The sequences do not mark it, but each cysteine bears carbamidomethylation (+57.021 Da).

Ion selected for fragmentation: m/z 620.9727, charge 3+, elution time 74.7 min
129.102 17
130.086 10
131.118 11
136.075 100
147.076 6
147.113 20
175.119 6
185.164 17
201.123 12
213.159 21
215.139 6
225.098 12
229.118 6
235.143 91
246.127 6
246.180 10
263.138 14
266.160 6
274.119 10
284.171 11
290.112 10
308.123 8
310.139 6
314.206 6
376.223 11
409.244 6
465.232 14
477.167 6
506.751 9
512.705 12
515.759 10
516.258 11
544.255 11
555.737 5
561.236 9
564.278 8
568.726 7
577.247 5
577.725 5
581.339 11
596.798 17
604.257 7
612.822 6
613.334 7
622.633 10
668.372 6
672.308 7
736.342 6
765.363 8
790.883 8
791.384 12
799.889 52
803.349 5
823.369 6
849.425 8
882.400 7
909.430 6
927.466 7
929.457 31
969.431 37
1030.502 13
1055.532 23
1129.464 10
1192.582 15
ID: YVGSYVHGAMQSPSLHK (almost certain, 99%)
Modified residues: none; Molecular formula: C83H125N23O24S; Monoisotopic mass: 1859.8989 Da; Precursor error: -1.4 ppm; Bond coverage: 9 of 16; Organism: Homo sapiens; Stretches of unproven order: G3-V6, G8-A9, M10-Q11, P13-L15
Fragment annotation:
y1	147.113
y2	284.171
y5	581.339
y6	668.372
y8	927.466
y10	1055.532
y11	1192.582
y11^2	596.798
y15^2	799.889
y16^2	849.425
b2	263.138
y1-H2O	129.102
y1-NH3	130.086
y2-H2O	266.160
y15-H2O^2	790.883
y15-NH3^2	791.384
a2	235.143
int. SL	201.123
int. GSY-H2O	290.112
int. GSY	308.123
imm Y	136.075

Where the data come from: Organism: Homo sapiens. Experimental condition: strain: K562; treatment: none (nuclear proteome); extract: nuclear extract, FASP digest; method: label-free, SAX fractionation; fraction: SAX pH 8. Peptides were fragmented with HCD.